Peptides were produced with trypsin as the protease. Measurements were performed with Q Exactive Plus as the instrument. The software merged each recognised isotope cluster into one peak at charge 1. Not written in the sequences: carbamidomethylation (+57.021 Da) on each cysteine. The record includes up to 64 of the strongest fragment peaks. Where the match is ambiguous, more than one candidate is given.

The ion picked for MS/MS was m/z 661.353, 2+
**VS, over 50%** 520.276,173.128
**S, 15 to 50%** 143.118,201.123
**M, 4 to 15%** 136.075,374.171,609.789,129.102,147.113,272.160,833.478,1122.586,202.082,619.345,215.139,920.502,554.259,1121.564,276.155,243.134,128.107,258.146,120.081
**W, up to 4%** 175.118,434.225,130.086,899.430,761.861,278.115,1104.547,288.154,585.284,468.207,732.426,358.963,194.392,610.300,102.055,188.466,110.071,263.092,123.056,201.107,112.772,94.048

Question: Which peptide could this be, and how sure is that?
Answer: SISNSTLVPFEK - 0.99

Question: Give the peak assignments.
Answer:
mz,ion
102.06,imm. E
120.08,imm. F
129.10,y1-H2O
130.09,y1-NH3
147.11,y1
173.13,a2
201.12,b2
202.08,int SN
215.14,int TL
258.15,y2-H2O
276.16,y2
288.15,b3
374.17,int PFE
520.28,y4
619.35,y5
732.43,y6
833.48,y7
920.50,y8
1104.55,y10-NH3

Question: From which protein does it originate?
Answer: Alpha/beta hydrolase fold protein (Fjoh_3736, A5FDH2), residues 272 to 283.

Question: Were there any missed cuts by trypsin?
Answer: None.

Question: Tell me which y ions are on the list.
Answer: y1, y2, y4, y5, y6, y7 and y8.

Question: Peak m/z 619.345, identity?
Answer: At m/z 619.345: y5, corresponding to the last 5 residues (VPFEK), charge 1+.